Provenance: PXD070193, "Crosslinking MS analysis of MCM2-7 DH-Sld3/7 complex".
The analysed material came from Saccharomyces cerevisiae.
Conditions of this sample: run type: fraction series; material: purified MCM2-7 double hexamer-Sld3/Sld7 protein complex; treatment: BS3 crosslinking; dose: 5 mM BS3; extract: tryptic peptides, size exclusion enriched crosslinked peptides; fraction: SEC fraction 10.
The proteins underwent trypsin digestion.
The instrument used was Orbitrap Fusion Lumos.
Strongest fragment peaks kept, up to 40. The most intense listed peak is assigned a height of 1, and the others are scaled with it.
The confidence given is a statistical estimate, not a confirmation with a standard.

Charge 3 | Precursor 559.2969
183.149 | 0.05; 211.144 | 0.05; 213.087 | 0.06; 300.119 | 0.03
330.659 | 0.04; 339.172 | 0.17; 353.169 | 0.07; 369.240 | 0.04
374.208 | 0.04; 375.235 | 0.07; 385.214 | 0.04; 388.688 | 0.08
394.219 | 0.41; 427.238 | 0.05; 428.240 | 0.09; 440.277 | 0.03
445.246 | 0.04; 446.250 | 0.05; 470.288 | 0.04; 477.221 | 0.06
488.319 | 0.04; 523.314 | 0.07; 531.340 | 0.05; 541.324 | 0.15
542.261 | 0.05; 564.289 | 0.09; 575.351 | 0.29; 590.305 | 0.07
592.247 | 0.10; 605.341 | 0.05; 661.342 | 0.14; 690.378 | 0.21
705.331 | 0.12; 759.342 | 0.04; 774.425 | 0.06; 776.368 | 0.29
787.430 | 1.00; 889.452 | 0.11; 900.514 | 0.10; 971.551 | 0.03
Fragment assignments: 375.235: y3 +LSR; 488.319: y4 +L; 575.351: y5 +S; 690.378: y6 +D; 787.430: y7 +P; 394.219: y7++; 900.514: y8 +L; 971.551: y9 +A; 213.087: b2 +DP; 592.247: b5 +HQN; 705.331: b6 +I; 353.169: b6++; 776.368: b7 +A; 388.688: b7++; 889.452: b8 +L; 385.214: y7-H2O++; 759.342: b7-NH3; 542.261: b10-H2O++; 183.149: int. LP-CO; 211.144: int. LP; 300.119: int. PDS; 477.221: int. PHQN; 590.305: int. PHQNI; 661.342: int. PHQNIA
Shortlist:
1) DPHQNIALPDSLLSR: 99%
PTMs: none | Chemical formula: C72H118N22O24 | Calculated monoisotopic mass: 1674.8689 Da | Backbone bonds with an ion: 9 of 14 | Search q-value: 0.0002 | Protein match: DNA replication licensing factor MCM3 (MCM3, P24279) | Protein positions: 528-542 | Protein's organism: Saccharomyces cerevisiae | Neutral mass: 1674.869 Da | Stretches of unproven order: D1-P2, H3-N5, L13-R15